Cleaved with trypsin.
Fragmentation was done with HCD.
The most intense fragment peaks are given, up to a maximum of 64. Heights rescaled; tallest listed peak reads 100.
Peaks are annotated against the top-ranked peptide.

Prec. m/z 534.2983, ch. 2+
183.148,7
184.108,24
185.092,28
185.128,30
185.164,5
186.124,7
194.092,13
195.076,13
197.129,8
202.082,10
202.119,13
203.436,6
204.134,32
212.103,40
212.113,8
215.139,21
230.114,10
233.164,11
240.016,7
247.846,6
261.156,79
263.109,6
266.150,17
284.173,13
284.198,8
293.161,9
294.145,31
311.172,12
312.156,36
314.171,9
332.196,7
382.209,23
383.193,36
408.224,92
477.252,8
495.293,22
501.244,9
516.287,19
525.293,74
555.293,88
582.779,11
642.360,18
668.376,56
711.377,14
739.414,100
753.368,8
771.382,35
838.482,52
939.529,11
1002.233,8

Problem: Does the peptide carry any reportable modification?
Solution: No, none to report.

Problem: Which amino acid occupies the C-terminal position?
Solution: K, lysine.

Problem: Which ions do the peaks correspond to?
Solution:
  204.134 y2 +GK
  261.156 y3 +G
  408.224 y4 +F
  555.293 y5 +F
  668.376 y6 +L
  739.414 y7 +A
  838.482 y8 +V
  939.529 y9 +T
  230.114 b2 +QT
  186.124 y2-H2O
  212.103 b2-H2O
  311.172 b3-H2O
  312.156 b3-NH3
  382.209 b4-H2O
  383.193 b4-NH3
  495.293 b5-H2O
  642.360 b6-H2O
  202.119 a2
  525.293 precursor-H2O²⁺
  185.128 internal-AL
  284.198 internal-VAL
  332.196 internal-ALF

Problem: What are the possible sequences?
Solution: QTVALFFGGK 99%

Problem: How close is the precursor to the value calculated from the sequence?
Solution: The calculated m/z equals 534.2978; accordingly, the error equals +0.9 ppm.

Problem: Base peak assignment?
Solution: Ion: y7. m/z: 739.414. Corresponds to the last 7 residues (ALFFGGK), charge 1+.